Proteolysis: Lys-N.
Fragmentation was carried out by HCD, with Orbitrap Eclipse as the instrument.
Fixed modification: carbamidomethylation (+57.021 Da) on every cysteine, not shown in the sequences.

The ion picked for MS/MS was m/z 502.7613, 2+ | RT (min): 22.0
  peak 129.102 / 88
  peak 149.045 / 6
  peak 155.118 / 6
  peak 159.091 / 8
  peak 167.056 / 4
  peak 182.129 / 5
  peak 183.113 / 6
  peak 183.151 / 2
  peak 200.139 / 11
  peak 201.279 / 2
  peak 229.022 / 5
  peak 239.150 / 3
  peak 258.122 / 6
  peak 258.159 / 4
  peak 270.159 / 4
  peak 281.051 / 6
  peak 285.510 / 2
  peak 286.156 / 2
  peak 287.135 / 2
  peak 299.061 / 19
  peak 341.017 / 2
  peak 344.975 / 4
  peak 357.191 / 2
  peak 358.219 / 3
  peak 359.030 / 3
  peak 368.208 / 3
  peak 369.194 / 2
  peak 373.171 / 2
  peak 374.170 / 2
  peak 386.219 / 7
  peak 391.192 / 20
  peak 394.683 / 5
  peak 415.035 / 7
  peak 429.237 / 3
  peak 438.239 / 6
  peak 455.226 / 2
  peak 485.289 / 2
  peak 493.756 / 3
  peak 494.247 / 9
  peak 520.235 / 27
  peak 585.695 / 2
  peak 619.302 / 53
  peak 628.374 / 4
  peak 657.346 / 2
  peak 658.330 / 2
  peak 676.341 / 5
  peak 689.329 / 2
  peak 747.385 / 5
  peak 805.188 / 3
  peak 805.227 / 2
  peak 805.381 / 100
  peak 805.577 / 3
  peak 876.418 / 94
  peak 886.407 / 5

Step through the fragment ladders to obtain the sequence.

Precursor m/z = 502.7613, charge = 2+, neutral mass = 1003.508 Da.

The y-ion series, read from the C-terminus, with a start of 19.018 (water plus a proton):
y? 391.192: +372.174 = a mass that would fit W + W
y? 520.235: +129.043 = E
y? 619.302: +99.067 = V
y? 805.381: +186.079 = W
y? 876.418: +71.037 = A
Spacing between the final y ion and MH+: 128.10 = K

b ladder, read from the N-terminal end, beginning with a proton (1.007):
b2 200.139: +199.132 = a gap that fits A + K (order open)
b3 386.219: +186.080 = W
b4 485.289: +99.070 = V

Combined: KAWVE[372.174 Da]. These steps give only the mass of each gap.

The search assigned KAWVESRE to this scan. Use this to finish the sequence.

372.174 Da is SRE, whose residues add up to 372.176.
Whole peptide: calculated 1003.509 Da, measured 1003.508.

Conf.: very high
Fragment annotation: 159.091: immonium W, 182.129: b2-H2O, 183.113: b2-NH3, 200.139: b2, 258.122: AW internal, 258.159: WV-CO internal, 286.156: WV internal, 287.135: y2-NH3, 357.191: AWV internal, 358.219: a3, 368.208: b3-H2O, 369.194: b3-NH3, 374.170: y3-NH3, 386.219: b3, 391.192: y3, 394.683: y6-NH3++, 429.237: b7++, 485.289: b4, 493.756: precursor-H2O++, 494.247: precursor-NH3++, 520.235: y4, 619.302: y5, 805.381: y6, 876.418: y7